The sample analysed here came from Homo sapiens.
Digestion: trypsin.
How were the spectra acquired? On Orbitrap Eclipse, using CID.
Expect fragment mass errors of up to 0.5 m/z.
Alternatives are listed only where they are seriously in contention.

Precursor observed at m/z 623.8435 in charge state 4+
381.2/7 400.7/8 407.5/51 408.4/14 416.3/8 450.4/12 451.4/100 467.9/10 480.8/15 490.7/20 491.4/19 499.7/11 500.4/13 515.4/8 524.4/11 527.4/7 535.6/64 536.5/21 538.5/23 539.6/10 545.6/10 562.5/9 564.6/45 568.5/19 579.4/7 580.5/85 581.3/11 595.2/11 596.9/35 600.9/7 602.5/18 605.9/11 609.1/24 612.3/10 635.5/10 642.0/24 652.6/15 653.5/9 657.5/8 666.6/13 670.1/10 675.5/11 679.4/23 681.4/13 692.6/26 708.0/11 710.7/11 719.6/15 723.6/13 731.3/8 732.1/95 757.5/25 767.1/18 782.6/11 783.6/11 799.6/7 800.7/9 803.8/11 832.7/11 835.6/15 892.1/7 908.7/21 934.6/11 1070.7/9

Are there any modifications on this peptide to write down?
Yep: a TMTpro tag on the N-terminus and a TMTpro tag on K18.

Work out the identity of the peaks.
451.4 is y1 +K(tmtpro), 564.6 is y2 +L, 692.6 is y3 +Q, 642.0 is y9²⁺, 723.6 is y10²⁺ +Y, 767.1 is y11²⁺ +S, 908.7 is y14²⁺ +PGE, 580.5 is b3 +(tmtpro)-SST, 416.3 is b6²⁺ +PPG, 605.9 is b9²⁺ +ESY, 679.4 is b10²⁺ +F, 708.0 is b11²⁺ +G, 757.5 is b12²⁺ +V, 675.5 is y3-NH3, 596.9 is b9-H2O²⁺, 892.1 is b15-H2O²⁺, 581.3 is b3 13C

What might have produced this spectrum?
(tmtpro)-SSTPPGESYFGVSSLQLK(tmtpro), probability 99%

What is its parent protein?
Serine/arginine repetitive matrix protein 2 (SRRM2, Q9UQ35), residues 1041 to 1058.